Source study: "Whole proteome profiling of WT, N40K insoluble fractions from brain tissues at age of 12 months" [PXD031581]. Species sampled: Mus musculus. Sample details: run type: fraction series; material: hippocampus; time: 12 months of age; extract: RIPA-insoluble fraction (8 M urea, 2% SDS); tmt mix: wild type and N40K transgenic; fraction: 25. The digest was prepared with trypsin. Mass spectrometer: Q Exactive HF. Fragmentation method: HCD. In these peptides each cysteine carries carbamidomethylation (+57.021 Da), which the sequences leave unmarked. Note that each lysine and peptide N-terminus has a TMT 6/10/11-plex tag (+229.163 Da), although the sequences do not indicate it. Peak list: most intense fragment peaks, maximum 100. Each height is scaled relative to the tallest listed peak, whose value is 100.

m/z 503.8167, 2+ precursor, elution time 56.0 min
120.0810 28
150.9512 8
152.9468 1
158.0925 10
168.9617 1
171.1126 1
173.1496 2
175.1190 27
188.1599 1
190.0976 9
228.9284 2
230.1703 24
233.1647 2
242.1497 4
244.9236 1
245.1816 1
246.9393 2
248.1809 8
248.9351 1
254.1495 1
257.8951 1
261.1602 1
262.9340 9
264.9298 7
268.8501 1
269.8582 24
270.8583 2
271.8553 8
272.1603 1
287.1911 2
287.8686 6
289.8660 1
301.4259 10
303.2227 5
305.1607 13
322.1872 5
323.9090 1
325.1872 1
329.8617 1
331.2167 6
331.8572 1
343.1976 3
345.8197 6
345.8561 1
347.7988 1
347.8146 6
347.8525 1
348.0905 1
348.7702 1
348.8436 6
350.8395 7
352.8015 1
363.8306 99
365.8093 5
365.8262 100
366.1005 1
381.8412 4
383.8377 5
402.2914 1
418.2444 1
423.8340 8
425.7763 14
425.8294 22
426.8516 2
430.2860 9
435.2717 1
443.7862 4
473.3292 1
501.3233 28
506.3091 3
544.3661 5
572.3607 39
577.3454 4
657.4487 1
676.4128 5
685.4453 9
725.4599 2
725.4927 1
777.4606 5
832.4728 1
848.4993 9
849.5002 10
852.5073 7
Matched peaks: 175.1190 y1 +R; 322.1872 y2 +F; 435.2717 y3 +I; 506.3091 y4 +A; 577.3454 y5 +A; 676.4128 y6 +V; 331.2167 b1 +T; 430.2860 b2 +V; 501.3233 b3 +A; 572.3607 b4 +A; 685.4453 b5 +I; 158.0925 y1-NH3; 305.1607 y2-NH3; 418.2444 y3-NH3; 303.2227 a1; 402.2914 a2; 473.3292 a3; 544.3661 a4; 657.4487 a5; 242.1497 int VAA; 120.0810 immonium F; 230.1703 intact tag
Proposed sequence: TVAAIFR
Conf.: near certain
Modifications: only the fixed ones
Formula: C44[13C]4H80N11[15N]O11
Share of listed intensity explained: 33%
Cleavages seen: 6 of 6
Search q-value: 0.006
Order not fixed by the main ion series: none